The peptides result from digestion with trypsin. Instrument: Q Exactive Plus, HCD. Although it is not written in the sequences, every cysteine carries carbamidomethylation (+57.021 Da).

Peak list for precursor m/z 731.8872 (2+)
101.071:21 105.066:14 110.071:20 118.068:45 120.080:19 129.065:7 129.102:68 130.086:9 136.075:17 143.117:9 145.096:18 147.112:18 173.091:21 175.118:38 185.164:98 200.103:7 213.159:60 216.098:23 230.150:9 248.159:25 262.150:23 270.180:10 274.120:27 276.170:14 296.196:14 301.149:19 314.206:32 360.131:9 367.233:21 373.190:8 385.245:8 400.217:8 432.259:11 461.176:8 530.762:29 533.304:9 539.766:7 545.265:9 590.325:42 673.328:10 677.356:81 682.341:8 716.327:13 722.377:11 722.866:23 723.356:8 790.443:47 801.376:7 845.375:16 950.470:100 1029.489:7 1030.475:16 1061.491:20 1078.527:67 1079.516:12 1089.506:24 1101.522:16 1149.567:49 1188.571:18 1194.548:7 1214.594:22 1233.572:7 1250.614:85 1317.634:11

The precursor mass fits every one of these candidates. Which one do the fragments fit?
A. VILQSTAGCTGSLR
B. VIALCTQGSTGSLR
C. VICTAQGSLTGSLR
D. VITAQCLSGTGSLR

Option D: VITAQCLSGTGSLR.

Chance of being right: 99%
Fragment annotation: 101.071 imm. Q | 145.096 internal TA-CO | 173.091 internal TA | 175.118 y1 | 185.164 a2 | 200.103 internal AQ | 213.159 b2 | 216.098 internal GTG | 274.120 internal CL | 296.196 b3-H2O | 301.149 internal TAQ | 314.206 b3 | 360.131 internal AQC | 367.233 b4-H2O | 385.245 b4 | 432.259 y4 | 461.176 internal TAQC | 530.762 y10-H2O++ | 533.304 y5 | 539.766 y10++ | 590.325 y6 | 673.328 b6 | 677.356 y7 | 790.443 y8 | 950.470 y9 | 1061.491 y10-NH3 | 1078.527 y10 | 1149.567 y11 | 1233.572 y12-NH3 | 1250.614 y12